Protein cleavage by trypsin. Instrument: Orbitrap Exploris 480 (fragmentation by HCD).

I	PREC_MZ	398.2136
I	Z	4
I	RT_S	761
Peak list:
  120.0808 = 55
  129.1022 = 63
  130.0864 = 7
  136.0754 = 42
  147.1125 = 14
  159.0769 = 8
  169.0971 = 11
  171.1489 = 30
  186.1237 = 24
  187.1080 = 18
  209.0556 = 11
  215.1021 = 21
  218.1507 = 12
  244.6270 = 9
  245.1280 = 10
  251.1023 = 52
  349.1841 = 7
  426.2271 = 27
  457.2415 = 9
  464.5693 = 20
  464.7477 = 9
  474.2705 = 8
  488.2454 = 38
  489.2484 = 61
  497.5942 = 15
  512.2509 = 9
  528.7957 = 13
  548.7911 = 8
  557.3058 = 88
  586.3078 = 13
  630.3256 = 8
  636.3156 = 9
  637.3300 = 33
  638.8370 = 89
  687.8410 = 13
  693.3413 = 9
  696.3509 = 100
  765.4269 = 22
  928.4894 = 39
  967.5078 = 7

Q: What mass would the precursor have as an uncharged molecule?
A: 1588.825 Da, which is the difference m/z − 1.00728 multiplied by 4.

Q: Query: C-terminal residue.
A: That is lysine (K).

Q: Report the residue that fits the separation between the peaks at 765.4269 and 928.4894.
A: Observed difference: 163.0625. Matching residue: tyrosine (Y). Residue mass: 163.0633.

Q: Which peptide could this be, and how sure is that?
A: VVDYGKYKYQQAK, near certain

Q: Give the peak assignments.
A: 129.1022 -> y1-H2O, 130.0864 -> y1-NH3, 136.0754 -> Imm-Y, 147.1125 -> y1, 171.1489 -> a2, 186.1237 -> GK internal, 187.1080 -> VD-CO internal, 215.1021 -> VD internal, 218.1507 -> y2, 349.1841 -> YGK internal, 426.2271 -> y10+++, 457.2415 -> y4-NH3, 464.5693 -> y11+++, 464.7477 -> y7++, 474.2705 -> y4, 497.5942 -> y12+++, 512.2509 -> YGKY internal, 528.7957 -> y8++, 548.7911 -> y9-NH3++, 557.3058 -> y9++, 630.3256 -> y10-NH3++, 637.3300 -> y5, 638.8370 -> y10++, 687.8410 -> y11-NH3++, 696.3509 -> y11++, 765.4269 -> y6, 928.4894 -> y7

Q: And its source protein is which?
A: Translation initiation factor IF-3 (infC, B2UMJ5), residues 75 to 87.

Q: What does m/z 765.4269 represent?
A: m/z 765.4269 is assigned as y6, that is, the last 6 residues (KYQQAK), charge 1+.

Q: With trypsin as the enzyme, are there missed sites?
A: Yes: after K6 and K8 (2 in all).